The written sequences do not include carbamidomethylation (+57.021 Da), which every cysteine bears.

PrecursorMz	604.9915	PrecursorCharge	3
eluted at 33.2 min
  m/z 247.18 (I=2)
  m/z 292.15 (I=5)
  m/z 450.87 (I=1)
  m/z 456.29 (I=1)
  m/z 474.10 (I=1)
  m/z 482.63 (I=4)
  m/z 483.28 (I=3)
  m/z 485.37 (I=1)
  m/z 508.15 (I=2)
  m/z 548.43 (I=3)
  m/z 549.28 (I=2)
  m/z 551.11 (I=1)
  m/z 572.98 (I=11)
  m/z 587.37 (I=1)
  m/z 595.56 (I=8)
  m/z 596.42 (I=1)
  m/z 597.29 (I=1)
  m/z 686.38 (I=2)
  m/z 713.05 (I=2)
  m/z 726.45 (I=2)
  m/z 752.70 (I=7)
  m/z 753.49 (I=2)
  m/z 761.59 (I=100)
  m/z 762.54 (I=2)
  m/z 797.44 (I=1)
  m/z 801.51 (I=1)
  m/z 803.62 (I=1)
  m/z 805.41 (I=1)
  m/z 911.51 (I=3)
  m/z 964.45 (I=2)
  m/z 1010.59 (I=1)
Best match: YKPTVTIVNAENAAHGK [almost certain, 99%]
Mods: none
Precursor mass error: -0.2 ppm
Matched intensity: 69%
Backbone bonds with an ion: 5 of 16
Measured neutral mass: 1811.953 Da
Residues the ladder does not order: Y1-K2, P3-I7, A10-N12, A13-K17
Ions assigned: b2 (292.15) | y5 (483.28) | y15³⁺ (508.15) | y15-H2O²⁺ (752.70) | y15²⁺ (761.59) | y8 (797.44) | y9 (911.51) | y10 (1010.59)

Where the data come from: Taxonomy: Staphylococcus aureus subsp. aureus str. Newman. Sample details: strain: Newman; material: cells; medium: chemically defined medium without methionine; treatment: methionine addition after methionine deprivation; dose: 10 mM methionine; time: 60 min after methionine addition; method: Orbitrap Elite, label-free. Protease: trypsin. Fragmentation | CID. Fragment tolerance: 0.5 m/z.